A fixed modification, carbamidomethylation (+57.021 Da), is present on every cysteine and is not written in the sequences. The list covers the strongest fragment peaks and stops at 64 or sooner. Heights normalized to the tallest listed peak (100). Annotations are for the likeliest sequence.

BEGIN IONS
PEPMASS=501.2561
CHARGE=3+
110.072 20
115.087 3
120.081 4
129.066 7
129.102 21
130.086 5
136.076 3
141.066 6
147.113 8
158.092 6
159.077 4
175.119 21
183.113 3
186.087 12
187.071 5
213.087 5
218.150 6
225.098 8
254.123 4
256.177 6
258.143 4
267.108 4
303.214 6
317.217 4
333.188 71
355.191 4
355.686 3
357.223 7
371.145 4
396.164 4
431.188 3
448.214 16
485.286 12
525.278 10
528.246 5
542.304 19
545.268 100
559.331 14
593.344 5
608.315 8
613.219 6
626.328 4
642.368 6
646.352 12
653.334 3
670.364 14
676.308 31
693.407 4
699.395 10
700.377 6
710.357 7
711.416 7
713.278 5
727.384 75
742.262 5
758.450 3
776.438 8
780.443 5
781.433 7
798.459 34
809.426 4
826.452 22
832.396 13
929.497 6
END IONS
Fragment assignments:
175.12	y1 +R
333.19	y3 +GT
448.21	y4 +D
545.27	y5 +P
676.31	y6 +M
832.40	y8 +GV
256.18	b2 +RV
357.22	b3 +T
485.29	b4 +Q
542.30	b5 +G
670.36	b6 +Q
727.38	b7 +G
826.45	b8 +V
158.09	y1-NH3
431.19	y4-NH3
528.25	y5-NH3
120.08	b2-NH3^2
525.28	b5-NH3
653.33	b6-NH3
710.36	b7-NH3
355.19	b7-H2O^2
355.69	b7-NH3^2
809.43	b8-NH3
642.37	a6
798.46	a8
141.07	int GT-H2O
159.08	int GT
186.09	int QG
213.09	int PD
Leading candidate: RVTQGQGVMPDGTR
ID confidence: 99%
Competing matches: nothing close
Formula: C60H104N22O21S; Calculated monoisotopic mass: 1500.7467 Da; Error: -0.2 ppm; Explained intensity: 69%; Bonds covered: 11 of 13; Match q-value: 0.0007; Observed mass: 1500.746 Da; Order taken from the database: R1-V2, G12-T13

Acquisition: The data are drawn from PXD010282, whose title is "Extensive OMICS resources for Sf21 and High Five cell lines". The study's record names Spodoptera frugiperda and Trichoplusia ni. The sample: strain: Sf21; material: cells; extract: tryptic peptides, high pH reversed-phase prefractionated; method: MaxQuant Andromeda peak list, HCD FTMS. The proteins underwent trypsin digestion. The peak lists were processed by MaxQuant, which moves fragments of known charge to their 1+ m/z.